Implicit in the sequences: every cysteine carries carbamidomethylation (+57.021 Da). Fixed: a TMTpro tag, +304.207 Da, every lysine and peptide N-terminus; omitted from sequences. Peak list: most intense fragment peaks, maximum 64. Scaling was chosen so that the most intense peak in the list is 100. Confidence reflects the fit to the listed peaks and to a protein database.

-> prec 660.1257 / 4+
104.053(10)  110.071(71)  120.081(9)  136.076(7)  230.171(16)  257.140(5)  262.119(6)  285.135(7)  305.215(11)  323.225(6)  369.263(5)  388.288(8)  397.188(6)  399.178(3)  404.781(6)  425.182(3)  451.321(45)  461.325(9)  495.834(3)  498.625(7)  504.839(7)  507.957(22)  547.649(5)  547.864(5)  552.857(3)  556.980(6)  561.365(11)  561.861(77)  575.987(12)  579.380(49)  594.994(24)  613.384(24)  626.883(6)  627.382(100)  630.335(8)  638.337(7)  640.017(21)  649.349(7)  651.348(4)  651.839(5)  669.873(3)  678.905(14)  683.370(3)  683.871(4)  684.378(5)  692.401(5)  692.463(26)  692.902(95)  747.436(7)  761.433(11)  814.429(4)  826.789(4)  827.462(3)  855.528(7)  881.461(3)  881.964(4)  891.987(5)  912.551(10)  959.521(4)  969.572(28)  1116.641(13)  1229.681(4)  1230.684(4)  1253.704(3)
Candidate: KALSNMMHFGGYIQK
P(correct): 99%
Alternative assignments: none
Modified residues: only the fixed ones; Calculated mass: 2636.4753 Da; Share of listed intensity explained: 77%; Bonds covered: 14 of 14; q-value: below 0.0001; Source protein: Troponin T, cardiac muscle (Tnnt2, P50752); Species: Mus musculus; Order taken from the database: none
Explained peaks: 104.05: immonium M; 110.07: immonium H; 120.08: immonium F; 136.08: immonium Y; 257.14: HF-CO internal; 262.12: FGG internal; 285.14: HF internal; 305.22: whole tag; 369.26: b1++; 399.18: HFGG internal; 404.78: b2++; 425.18: FGGY internal; 451.32: y1; 461.33: b3++; 495.83: b4-H2O++; 504.84: b4++; 507.96: b8+++; 552.86: b5-H2O++; 556.98: b9+++; 561.86: b5++; 575.99: b10+++; 579.38: y2; 594.99: b11+++; 627.38: b6++; 649.35: b12+++; 692.46: y3; 692.90: b7++; 761.43: b8++; 855.53: y4; 891.99: b11++; 912.55: y5; 969.57: y6; 1116.64: y7; 1253.70: y8

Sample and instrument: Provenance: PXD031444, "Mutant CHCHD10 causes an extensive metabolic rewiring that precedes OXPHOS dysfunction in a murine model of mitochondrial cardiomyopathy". The sample under study is from Mus musculus. Sample conditions: material: heart. Digestion enzyme: trypsin. Instrument: Orbitrap Fusion Lumos; fragmentation: HCD.